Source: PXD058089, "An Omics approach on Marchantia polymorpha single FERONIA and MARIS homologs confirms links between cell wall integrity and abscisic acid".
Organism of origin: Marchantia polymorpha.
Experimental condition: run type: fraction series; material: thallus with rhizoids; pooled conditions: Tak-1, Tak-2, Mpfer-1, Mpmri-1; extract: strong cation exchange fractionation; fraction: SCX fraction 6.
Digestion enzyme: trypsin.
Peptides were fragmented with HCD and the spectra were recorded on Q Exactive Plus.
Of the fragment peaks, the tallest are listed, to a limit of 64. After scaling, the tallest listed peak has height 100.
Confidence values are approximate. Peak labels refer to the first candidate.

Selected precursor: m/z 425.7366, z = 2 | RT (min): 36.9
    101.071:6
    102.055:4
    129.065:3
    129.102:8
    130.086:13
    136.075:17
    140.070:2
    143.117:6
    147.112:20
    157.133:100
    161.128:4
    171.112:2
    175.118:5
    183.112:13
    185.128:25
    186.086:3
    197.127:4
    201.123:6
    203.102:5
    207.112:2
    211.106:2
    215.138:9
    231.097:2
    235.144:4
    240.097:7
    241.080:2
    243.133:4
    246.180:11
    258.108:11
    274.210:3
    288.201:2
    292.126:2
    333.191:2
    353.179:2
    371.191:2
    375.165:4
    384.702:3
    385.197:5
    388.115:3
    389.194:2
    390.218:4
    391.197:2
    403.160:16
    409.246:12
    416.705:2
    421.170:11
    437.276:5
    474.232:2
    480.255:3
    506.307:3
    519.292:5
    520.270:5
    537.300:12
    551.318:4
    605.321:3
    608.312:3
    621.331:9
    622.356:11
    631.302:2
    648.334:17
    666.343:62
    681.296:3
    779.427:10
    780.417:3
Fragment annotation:
147.112  y1
246.180  y2
409.246  y3
537.300  y4
666.343  y5
779.427  y6
390.218  y6++
185.128  b2
129.102  y1-H2O
130.086  y1-NH3
519.292  y4-H2O
520.270  y4-NH3
648.334  y5-H2O
157.133  a2
215.138  internal-LE-CO
240.097  internal-EQ-H2O
243.133  internal-LE
258.108  internal-EQ
292.126  internal-QY
353.179  internal-LEQ-H2O
371.191  internal-LEQ
391.197  internal-QYV
403.160  internal-EQY-H2O
421.170  internal-EQY
101.071  imm(Q)
102.055  imm(E)
136.075  imm(Y)
Interpretation: ALEQYVK
How sure: 0.99
Runners-up: none
Mass error: -1.1 ppm
Backbone bonds with an ion: 6 of 6
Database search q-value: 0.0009
Neutral mass: 849.459 Da
Stretches of unproven order: none